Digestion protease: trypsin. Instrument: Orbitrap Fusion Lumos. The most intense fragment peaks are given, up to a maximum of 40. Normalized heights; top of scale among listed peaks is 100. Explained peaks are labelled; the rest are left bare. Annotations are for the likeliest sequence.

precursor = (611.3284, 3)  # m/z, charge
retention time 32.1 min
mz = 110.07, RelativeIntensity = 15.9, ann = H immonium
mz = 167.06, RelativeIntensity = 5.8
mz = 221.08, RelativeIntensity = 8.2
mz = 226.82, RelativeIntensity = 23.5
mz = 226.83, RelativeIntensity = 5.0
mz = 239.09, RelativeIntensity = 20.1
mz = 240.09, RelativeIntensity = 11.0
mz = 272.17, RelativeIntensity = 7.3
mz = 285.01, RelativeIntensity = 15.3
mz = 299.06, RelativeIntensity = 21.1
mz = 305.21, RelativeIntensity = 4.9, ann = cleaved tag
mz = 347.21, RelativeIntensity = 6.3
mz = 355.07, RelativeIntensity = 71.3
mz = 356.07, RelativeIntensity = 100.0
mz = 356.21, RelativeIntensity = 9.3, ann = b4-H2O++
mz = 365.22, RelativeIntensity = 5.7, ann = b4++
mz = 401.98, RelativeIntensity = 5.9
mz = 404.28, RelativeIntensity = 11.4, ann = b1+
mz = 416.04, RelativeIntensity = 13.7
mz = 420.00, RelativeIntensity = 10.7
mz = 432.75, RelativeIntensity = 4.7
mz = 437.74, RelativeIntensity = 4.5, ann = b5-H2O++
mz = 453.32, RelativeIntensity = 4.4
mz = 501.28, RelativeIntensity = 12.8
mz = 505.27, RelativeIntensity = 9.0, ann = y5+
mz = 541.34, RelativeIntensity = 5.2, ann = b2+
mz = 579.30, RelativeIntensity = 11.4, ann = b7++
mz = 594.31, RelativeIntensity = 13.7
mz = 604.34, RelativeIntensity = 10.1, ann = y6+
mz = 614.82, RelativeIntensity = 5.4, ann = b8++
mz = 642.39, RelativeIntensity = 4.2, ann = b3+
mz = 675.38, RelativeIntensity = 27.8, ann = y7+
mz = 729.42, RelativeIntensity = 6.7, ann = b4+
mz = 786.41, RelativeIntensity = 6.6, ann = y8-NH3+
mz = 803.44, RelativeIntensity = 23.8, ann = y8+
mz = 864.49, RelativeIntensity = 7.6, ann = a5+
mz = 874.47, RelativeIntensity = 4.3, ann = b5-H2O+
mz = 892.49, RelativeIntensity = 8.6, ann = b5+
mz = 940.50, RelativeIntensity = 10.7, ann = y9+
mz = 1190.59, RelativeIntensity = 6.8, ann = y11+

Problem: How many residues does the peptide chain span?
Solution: The peptide is 14 residues long.

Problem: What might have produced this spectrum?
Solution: (tmtpro)-VHTSYHQAVTATGR
Estimated confidence: 0.99